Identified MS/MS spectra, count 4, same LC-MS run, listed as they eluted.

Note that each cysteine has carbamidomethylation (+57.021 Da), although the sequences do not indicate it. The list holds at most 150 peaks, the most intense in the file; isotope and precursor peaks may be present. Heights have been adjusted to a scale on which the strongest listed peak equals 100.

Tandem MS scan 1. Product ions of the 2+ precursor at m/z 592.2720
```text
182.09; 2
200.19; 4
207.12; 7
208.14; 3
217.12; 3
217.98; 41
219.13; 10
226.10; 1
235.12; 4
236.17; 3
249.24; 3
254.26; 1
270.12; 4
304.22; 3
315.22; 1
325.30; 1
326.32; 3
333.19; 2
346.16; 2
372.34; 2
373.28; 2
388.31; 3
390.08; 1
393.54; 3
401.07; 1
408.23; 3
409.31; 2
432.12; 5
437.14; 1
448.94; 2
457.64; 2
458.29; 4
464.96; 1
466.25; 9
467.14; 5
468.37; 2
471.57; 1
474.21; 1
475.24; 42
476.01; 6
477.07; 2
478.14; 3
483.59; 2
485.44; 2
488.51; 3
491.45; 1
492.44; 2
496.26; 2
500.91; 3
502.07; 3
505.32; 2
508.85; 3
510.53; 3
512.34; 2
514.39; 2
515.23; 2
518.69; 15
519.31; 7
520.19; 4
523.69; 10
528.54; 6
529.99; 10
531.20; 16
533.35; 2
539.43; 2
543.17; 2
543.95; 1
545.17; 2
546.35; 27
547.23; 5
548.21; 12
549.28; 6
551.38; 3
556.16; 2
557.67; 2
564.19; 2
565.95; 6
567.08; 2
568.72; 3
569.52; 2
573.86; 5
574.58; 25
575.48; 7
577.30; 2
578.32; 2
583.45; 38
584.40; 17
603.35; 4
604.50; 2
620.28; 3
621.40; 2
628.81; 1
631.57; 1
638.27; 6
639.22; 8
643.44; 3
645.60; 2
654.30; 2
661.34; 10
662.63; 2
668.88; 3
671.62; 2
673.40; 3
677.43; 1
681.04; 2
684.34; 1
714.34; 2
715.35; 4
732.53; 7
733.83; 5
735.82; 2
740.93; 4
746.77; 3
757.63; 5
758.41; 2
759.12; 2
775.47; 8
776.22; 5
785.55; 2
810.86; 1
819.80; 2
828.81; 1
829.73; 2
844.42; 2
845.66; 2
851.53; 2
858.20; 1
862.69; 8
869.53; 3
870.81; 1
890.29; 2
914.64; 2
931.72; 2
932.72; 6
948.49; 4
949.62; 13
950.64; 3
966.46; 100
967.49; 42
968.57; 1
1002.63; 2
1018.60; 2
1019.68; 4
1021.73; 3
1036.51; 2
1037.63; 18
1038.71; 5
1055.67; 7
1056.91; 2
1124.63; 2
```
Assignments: {"217.98": "y2 +AK", "333.19": "y3 +D", "546.35": "y5 +GR", "661.34": "y6 +D", "775.47": "y7 +N", "862.69": "y8 +S", "949.62": "y9 +S", "475.24": "y9(2+)", "518.69": "y10(2+) +S", "235.12": "b2 +FS", "638.27": "b6", "966.46": "b9 +GRD", "1037.63": "b10 +A", "643.44": "y6-H2O", "466.25": "y9-H2O(2+)", "217.12": "b2-H2O", "304.22": "b3-H2O", "505.32": "b5-H2O", "620.28": "b6-H2O", "948.49": "b9-H2O", "207.12": "a2", "583.45": "precursor-H2O(2+)", "547.23": "y5+i", "950.64": "y9+i", "967.49": "b9+i", "1038.71": "b10+i"}
First choice: FSSSNDGRDAK
Estimated confidence: secure, 99%
Alternatives: none in contention
Monoisotopic mass: 1182.5265 Da

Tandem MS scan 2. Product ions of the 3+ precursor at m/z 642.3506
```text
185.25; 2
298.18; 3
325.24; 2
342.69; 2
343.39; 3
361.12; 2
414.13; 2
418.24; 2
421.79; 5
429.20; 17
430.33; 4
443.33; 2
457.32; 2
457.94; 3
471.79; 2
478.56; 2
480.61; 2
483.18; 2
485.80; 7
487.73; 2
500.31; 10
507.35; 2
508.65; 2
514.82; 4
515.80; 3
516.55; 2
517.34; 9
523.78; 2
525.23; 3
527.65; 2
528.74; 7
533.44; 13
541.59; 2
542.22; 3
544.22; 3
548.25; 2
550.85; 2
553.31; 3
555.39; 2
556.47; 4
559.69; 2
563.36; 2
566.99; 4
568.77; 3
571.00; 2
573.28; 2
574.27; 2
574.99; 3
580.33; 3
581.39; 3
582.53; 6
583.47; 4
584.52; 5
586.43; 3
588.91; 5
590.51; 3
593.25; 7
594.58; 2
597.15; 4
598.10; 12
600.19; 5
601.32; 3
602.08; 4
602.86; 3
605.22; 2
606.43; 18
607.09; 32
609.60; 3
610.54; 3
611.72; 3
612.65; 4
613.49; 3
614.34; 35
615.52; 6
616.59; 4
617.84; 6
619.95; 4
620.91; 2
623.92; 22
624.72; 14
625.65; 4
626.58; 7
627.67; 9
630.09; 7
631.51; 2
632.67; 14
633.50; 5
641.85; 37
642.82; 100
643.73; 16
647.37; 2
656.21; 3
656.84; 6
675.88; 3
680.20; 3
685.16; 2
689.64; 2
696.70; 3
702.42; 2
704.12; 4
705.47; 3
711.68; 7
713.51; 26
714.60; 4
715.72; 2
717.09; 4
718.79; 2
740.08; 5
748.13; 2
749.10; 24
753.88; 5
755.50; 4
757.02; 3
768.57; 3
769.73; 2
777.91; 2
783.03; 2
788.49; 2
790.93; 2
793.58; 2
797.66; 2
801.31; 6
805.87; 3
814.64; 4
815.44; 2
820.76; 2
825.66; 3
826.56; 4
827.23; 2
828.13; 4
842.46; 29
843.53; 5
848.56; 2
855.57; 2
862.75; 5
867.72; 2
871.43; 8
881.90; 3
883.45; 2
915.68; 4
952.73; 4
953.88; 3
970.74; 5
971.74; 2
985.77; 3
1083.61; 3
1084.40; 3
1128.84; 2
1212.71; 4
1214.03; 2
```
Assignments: {"429.20": "y5", "500.31": "y6 +A", "614.34": "y7 +N", "842.46": "y9 +EV", "421.79": "y9(2+)", "814.64": "y17(2+)", "871.43": "y18(2+) +I", "185.25": "b2 +AL", "298.18": "b3 +I", "768.57": "b8", "883.45": "b9 +D", "485.80": "b10(2+) +S", "1083.61": "b11 +I", "1212.71": "b12 +E", "607.09": "b12(2+)", "749.10": "b15(2+) +VNA", "533.44": "b11-H2O(2+)", "740.08": "b15-H2O(2+)", "713.51": "y8 or b14(2+)", "430.33": "y5+i", "615.52": "y7+i", "769.73": "b8+i", "843.53": "y9+i"}
First choice: ALIGKEVGDSIEVNAPGGAK
Estimated confidence: secure, 99%
Alternatives: none in contention
Monoisotopic mass: 1924.0266 Da

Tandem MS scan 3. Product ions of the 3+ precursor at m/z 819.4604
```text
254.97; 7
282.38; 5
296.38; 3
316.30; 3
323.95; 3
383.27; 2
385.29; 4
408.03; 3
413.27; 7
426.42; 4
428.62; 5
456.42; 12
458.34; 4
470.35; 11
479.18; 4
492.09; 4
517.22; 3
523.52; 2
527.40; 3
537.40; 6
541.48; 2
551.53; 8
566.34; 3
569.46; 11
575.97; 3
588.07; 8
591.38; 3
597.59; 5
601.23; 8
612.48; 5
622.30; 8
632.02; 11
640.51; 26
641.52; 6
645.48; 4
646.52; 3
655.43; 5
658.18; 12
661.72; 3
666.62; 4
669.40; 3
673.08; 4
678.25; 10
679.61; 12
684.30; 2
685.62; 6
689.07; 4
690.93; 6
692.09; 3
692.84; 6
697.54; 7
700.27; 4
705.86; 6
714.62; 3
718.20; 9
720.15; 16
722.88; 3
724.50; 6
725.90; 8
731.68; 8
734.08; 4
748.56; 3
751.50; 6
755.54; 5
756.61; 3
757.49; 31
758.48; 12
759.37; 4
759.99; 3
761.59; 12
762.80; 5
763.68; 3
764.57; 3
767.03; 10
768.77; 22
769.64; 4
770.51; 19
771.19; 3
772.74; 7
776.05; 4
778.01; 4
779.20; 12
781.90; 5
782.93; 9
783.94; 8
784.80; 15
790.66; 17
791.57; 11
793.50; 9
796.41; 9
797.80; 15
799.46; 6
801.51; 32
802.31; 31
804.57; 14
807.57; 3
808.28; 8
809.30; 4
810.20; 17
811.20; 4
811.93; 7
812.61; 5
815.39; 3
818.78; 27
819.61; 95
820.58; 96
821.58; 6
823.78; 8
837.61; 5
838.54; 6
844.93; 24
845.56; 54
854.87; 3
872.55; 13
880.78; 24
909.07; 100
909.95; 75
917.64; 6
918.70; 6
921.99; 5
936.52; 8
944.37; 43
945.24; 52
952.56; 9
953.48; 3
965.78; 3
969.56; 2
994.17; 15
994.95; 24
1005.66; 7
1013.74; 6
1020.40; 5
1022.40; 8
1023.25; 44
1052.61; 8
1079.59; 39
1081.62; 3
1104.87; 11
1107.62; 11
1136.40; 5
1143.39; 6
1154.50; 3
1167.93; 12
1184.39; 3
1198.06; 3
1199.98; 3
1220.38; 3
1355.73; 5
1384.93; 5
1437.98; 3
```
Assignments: {"917.64": "y8", "588.07": "y10(2+) +TR", "844.93": "y15(2+)", "880.78": "y16(2+) +A", "909.07": "y17(2+) +G", "944.37": "y18(2+) +A", "994.17": "y19(2+) +V", "720.15": "y21(3+) +IG", "757.49": "y22(3+) +I", "790.66": "y23(3+) +V", "413.27": "b4", "470.35": "b5 +G", "569.46": "b6 +V", "640.51": "b7 +A", "697.54": "b8 +G", "770.51": "b16(2+)", "551.53": "b6-H2O", "761.59": "b16-H2O(2+)", "810.20": "b17-H2O(2+)", "641.52": "b7+i"}
First choice: SVIIGVAGAGQEISTRPFQLVTGR
Estimated confidence: probable, 90%
Alternatives: none in contention
Monoisotopic mass: 2455.3547 Da

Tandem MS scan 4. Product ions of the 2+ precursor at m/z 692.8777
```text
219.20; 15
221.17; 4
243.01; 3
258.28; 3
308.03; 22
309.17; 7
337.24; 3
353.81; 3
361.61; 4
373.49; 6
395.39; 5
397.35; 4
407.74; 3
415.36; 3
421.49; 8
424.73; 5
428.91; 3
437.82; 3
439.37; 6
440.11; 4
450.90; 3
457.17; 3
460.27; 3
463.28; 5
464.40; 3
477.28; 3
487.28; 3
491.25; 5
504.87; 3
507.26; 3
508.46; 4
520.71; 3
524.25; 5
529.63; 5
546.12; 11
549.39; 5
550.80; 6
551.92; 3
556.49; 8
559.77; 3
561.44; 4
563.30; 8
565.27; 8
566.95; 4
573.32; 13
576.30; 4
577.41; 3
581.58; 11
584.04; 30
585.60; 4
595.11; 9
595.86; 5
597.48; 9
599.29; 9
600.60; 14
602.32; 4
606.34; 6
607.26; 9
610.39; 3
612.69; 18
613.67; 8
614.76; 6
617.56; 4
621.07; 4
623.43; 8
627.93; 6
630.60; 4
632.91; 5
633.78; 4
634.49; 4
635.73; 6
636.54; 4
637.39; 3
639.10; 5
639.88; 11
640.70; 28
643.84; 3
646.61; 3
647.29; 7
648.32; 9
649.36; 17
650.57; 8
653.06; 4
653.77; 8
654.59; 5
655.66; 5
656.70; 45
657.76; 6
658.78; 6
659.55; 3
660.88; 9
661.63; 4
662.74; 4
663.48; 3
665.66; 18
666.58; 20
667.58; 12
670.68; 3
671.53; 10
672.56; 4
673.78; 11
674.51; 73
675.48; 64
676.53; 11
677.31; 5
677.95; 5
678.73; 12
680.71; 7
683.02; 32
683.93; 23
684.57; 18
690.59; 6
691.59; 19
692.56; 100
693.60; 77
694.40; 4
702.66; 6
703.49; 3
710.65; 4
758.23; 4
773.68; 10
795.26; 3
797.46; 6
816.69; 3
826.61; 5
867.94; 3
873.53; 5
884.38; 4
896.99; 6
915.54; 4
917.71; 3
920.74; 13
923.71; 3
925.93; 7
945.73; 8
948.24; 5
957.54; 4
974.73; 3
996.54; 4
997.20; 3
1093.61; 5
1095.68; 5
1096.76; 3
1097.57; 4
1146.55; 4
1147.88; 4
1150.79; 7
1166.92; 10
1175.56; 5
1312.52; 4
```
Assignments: {"219.20": "y2 +LS", "460.27": "y5 +AVA", "573.32": "y6 +I", "773.68": "y8 +AE", "957.54": "y10 +LA", "996.54": "b10", "1095.68": "b11 +V", "524.25": "b5-NH3", "1096.76": "b11+i"}
First choice: NNAQLAAEIAVALS
Estimated confidence: secure, 99%
Alternatives: none in contention
Monoisotopic mass: 1383.7358 Da

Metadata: The digest was prepared with trypsin. What were the spectra measured on? LTQ Orbitrap Elite. Expect fragment mass errors of up to 0.5 m/z.